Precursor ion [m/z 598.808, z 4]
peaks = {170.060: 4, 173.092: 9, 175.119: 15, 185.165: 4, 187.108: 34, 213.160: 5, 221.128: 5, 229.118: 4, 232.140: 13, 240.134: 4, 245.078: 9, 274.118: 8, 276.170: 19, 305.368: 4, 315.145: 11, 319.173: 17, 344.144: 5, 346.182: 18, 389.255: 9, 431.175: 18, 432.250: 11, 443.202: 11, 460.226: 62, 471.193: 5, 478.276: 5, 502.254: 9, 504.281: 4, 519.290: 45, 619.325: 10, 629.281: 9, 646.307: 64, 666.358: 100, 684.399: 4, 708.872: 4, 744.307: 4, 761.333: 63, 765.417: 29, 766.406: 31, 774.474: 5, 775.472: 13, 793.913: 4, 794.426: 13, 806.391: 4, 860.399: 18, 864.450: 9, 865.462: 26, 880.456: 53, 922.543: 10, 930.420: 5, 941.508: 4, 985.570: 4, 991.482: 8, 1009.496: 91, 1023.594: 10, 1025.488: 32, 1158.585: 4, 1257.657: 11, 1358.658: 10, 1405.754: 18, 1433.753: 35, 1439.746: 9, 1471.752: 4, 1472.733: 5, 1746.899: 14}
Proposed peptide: FKLDSNTFQRPVVVDWNNGR
ID confidence: confident, 99%
Chemical formula: C107H162N32O31; Calculated monoisotopic mass: 2391.2084 Da; Intensity explained: 36%; Backbone bonds with an ion: 14 of 19; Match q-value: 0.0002; Species: Verticillium dahliae; Measured neutral mass: 2391.203 Da; Stretches of unproven order: F1-K2, S5-T7, Q9-R10, P11-V12
Assignments: y(1) = 175.119, y(2) = 232.140, b(2) = 276.170, y(5)-NH3²⁺ = 315.145, y(3) = 346.182, b(3) = 389.255, y(4)-NH3 = 443.202, y(4) = 460.226, b(4) = 504.281, b(10)²⁺ = 619.325, y(5)-NH3 = 629.281, y(5) = 646.307, b(12)-NH3²⁺ = 708.872, y(6)-NH3 = 744.307, y(6) = 761.333, y(13)²⁺ = 793.913, y(7) = 860.399, a(12) = 1405.754, b(12) = 1433.753, y(12) = 1439.746

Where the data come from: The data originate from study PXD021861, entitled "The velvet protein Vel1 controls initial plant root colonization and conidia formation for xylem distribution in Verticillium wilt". Material from Verticillium dahliae JR2 was analysed. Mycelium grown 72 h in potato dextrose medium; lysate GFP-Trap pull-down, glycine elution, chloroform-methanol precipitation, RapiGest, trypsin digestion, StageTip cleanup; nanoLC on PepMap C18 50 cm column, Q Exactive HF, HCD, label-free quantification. The sample: strain: JR2; material: mycelium; medium: potato dextrose medium; time: 72 h growth; extract: GFP-Trap affinity pull-down. The enzyme used for digestion was trypsin. Spectra from Q Exactive HF. The peak lists were processed by MaxQuant, which moves fragments of known charge to their 1+ m/z.